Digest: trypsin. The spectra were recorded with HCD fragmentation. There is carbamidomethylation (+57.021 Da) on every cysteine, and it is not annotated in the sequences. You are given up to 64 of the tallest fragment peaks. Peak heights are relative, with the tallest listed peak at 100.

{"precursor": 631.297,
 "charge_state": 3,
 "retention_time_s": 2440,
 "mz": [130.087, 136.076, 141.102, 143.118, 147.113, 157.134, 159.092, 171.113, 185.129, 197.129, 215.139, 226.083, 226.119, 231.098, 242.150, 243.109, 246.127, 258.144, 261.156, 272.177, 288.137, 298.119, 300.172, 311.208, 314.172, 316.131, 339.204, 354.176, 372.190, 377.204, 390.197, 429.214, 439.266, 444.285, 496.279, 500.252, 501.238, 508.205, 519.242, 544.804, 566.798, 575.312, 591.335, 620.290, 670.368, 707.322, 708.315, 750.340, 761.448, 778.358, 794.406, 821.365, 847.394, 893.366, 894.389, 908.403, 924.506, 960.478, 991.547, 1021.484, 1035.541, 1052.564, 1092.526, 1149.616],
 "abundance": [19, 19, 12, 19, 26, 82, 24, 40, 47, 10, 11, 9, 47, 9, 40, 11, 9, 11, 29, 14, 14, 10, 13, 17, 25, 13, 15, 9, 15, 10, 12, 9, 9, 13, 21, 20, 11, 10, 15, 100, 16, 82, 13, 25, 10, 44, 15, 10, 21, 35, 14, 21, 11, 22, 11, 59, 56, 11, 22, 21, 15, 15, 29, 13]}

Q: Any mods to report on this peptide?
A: No modification to report.

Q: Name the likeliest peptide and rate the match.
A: AIEWLGSNQDASTEENK, 0.99

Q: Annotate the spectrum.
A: 130.087 y1-17 | 147.113 y1 | 157.134 a2 | 159.092 Imm-W | 185.129 b2 | 258.144 internal LGS | 261.156 y2 | 314.172 b3 | 372.190 y3-18 | 390.197 y3 | 429.214 internal IEW | 500.252 b4 | 519.242 y4 | 620.290 y5 | 707.322 y6 | 778.358 y7
Probably co-isolated: IPQYGITLTEK, 2+, precursor 631.85. Ions: 339.204 b3 | 377.204 y3 | 591.335 y5 | 924.506 y8 | 1052.564 y9 | 1149.616 y10